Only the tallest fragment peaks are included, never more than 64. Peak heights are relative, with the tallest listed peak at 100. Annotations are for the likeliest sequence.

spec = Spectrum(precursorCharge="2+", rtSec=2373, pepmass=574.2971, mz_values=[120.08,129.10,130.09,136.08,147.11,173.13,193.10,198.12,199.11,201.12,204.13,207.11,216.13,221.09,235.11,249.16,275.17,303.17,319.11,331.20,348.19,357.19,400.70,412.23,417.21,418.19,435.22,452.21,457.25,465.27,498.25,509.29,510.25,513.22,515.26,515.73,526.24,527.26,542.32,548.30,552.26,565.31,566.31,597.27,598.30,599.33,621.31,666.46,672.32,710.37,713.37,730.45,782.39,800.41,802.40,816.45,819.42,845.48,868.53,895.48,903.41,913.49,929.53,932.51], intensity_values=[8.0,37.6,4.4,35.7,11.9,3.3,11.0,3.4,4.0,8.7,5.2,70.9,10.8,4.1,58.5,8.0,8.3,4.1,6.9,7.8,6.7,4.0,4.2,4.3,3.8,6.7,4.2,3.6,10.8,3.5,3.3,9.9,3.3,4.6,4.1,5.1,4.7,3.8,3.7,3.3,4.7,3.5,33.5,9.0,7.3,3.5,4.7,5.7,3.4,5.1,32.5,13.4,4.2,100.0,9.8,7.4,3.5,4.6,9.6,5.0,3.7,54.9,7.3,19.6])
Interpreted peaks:
* 147.11 = y1
* 204.13 = y2
* 275.17 = y3
* 412.23 = y4
* 509.29 = y5
* 566.31 = y6
* 713.37 = y7
* 357.19 = y7(2+)
* 800.41 = y8
* 400.70 = y8(2+)
* 913.49 = y9
* 457.25 = y9(2+)
* 235.11 = b2
* 348.19 = b3
* 435.22 = b4
* 129.10 = y1-H2O
* 130.09 = y1-NH3
* 782.39 = y8-H2O
* 895.48 = y9-H2O
* 417.21 = b4-H2O
* 207.11 = a2
* 173.13 = internal-IS-CO
* 201.12 = internal-IS
* 120.08 = imm(F)
* 136.08 = imm(Y)
Leading candidate: AYISFGPHAGK
Confidence in the match: 99%
Calculated mass: 1146.5822 Da
Precursor error: -2.2 ppm
Share of listed intensity explained: 69%
Bonds covered: 9 of 10
Peptide ends: one end was not made by the enzyme
Order not fixed by the main ion series: A1-Y2

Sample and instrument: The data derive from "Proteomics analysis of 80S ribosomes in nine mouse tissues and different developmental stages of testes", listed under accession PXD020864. Species: Mus musculus. Sample details: material: kidney; time: adult; extract: 80S ribosome (monosome) proteins. The digesting enzyme was trypsin. MS/MS on Orbitrap Fusion Lumos, fragmentation by HCD.